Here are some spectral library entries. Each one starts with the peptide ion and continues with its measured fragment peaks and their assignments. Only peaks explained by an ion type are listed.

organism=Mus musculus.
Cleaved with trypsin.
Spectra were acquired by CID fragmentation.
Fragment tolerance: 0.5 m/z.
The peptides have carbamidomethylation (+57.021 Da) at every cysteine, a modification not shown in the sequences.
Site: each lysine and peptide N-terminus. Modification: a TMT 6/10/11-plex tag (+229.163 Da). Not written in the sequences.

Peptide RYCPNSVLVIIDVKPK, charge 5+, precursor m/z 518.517
237.29 10 <y2++>
376.17 37 <y1>
377.17 8 <y1 13C>
415.72 16 <y3++>
465.32 37 <y4++>
473.17 56 <y2>
474.16 17 <y2 13C>
523.18 24 <y5++>
579.48 50 <y6++>
610.34 17 <b8++>
635.97 19 <y7++>
659.94 70 <b9++>
706.15 24 <b14+++>
716.52 100 <b10++>
Chance of being right: 99%

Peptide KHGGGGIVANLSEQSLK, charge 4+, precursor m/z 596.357
376.19 62 <y1>
377.08 9 <y1 13C>
489.21 34 <y2>
490.25 5 <y2 13C>
517.15 13 <y7++ or b12+++>
560.37 29 <b13+++>
576.17 18 <y3>
577.20 2 <y3 13C>
582.77 7 <b8++>
587.44 44 <b1>
588.41 2 <b1 13C>
603.00 11 <b14+++>
631.98 85 <b15+++>
669.68 100 <b16+++>
675.21 9 <b10++>
731.85 15 <b11++>
775.43 12 <b12++>
839.84 16 <b13++>
Chance of being right: 99%

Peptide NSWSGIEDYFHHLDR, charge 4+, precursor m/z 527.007
159.05 2 <immonium W>
309.14 23 <b3++>
431.22 11 <b2>
432.15 2 <b2 13C>
437.87 9 <b6++>
448.96 8 <y10+++>
467.90 30 <y11+++>
496.99 43 <y12+++>
551.84 24 <y8++>
607.28 9 <y9-H2O++>
616.56 100 <y9++>
672.68 11 <y10++>
701.42 80 <y11++>
704.22 10 <b4>
705.31 2 <b4 13C>
744.94 86 <y12++>
761.18 20 <b5>
762.29 5 <b5 13C>
Chance of being right: 95%

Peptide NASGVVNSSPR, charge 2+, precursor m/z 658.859
272.05 4 <y2>
316.17 4 <a1>
344.14 19 <b1>
359.16 2 <y3>
387.11 7 <a2>
415.15 15 <b2>
446.06 4 <y4>
502.14 11 <b3>
543.09 4 <y5-NH3>
559.12 13 <b4>
630.14 12 <a5>
650.05 100 <precursor-H2O++>
757.16 14 <b6>
815.20 11 <y8>
816.17 1 <y8 13C>
871.18 10 <b7>
872.12 3 <b7 13C>
902.28 28 <y9>
958.15 8 <b8>
959.27 1 <b8 13C>
973.22 20 <y10>
974.28 3 <y10 13C>
1027.30 8 <b9-H2O>
1045.30 20 <b9>
1046.42 3 <b9 13C>
1142.43 5 <b10>
Chance of being right: 99%

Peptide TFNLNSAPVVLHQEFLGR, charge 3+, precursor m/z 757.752
443.67 17 <y7++>
492.18 11 <y4>
500.35 13 <y8++>
549.98 18 <y9++>
587.11 8 <b9++>
592.20 17 <b3>
621.06 16 <y5>
622.18 7 <y5 13C>
647.95 100 <y11++>
693.37 4 <b11++>
705.04 15 <b4>
726.95 5 <y13++>
732.21 10 <y6-NH3>
749.15 72 <y6>
750.25 8 <y6 13C>
751.94 45 <precursor-H2O+++>
819.18 7 <b5>
826.19 12 <b13++>
886.23 44 <y7>
887.24 24 <y7 13C>
890.67 23 <b14++>
906.34 10 <b6>
964.43 14 <b15++>
977.26 60 <b7>
978.34 43 <b7 13C>
999.32 20 <y8>
1098.31 10 <y9>
1173.60 24 <b9>
1272.42 6 <b10>
1294.44 19 <y11>
1385.53 8 <b11>
Chance of being right: 99%

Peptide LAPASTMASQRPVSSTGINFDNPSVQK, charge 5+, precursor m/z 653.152
252.82 8 <y2++>
376.39 43 <y1>
377.30 10 <y1 13C>
394.43 23 <y5++>
504.26 100 <y2>
505.27 29 <y2 13C>
511.35 8 <b3>
582.44 34 <b4>
583.44 7 <b4 13C>
672.54 39 <b11++ or y4-H2O>
690.67 16 <y4>
696.08 14 <y10++>
770.62 46 <b6 or b13++>
787.60 25 <y5>
813.99 39 <b14++>
907.98 13 <b16++>
936.84 63 <b17++>
993.17 11 <b18++>
Chance of being right: 99%